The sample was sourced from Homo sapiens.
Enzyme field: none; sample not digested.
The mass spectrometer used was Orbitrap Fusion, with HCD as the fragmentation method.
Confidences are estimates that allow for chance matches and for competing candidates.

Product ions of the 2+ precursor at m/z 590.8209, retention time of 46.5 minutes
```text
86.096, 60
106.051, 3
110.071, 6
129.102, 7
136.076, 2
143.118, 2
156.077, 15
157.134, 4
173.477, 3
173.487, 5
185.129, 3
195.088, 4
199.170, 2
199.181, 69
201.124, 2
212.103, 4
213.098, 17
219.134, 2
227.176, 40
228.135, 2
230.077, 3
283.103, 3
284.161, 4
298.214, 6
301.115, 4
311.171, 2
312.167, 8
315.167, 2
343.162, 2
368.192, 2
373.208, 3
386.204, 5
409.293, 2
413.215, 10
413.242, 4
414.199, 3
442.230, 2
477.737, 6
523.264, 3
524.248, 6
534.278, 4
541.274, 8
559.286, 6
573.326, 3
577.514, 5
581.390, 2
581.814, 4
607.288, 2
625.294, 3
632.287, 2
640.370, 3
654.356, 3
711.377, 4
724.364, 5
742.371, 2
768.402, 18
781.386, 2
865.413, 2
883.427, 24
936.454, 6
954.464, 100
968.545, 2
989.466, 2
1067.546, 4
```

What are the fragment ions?
954.46	y10
199.18	a2
86.10	immonium L/I
227.18	b2
883.43	y9
768.40	y8
213.10	y2
156.08	y1
413.22	y4
312.17	y3
541.27	y5
298.21	b3
110.07	immonium H
936.45	y10-18
524.25	y5-17
477.74	y10^2+
386.20	QTVG internal
1067.55	y11
711.38	y7
581.81	p-18^2+
301.12	ADGG internal
413.24	b4
195.09	y2-18
157.13	IA-28 internal
534.28	y11^2+
523.26	y5-18
185.13	IA internal
230.08	DGG internal
654.36	y6
640.37	b7
343.16	DGGI internal
865.41	y9-18
201.12	TV internal
228.14	GGI internal
968.55	b10

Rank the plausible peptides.
1. IIADGGIQTVGH (confidence 99%)

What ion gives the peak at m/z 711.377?
m/z 711.377 is y7: the last 7 residues (GIQTVGH), charge 1+.